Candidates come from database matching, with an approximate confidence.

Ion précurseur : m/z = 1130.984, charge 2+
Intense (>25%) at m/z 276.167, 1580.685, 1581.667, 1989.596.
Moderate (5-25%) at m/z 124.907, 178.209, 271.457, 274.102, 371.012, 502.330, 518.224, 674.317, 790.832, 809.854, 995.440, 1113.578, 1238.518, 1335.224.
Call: MLSGEYPSSAQDNSSSSAADTR - 0.60
Measured neutral mass: 2259.953 Da
Fragment assignments:
  1580.685 y16
  276.167 y2
  790.832 y16²⁺
  1238.518 y12
  995.440 y10
  274.102 SGE internal
  518.224 b5

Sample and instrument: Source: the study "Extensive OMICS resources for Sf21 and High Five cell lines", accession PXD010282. The study's record names Spodoptera frugiperda and Trichoplusia ni. Proteolysis was carried out with trypsin. Charge deconvolution was applied to those fragments whose charge was readable.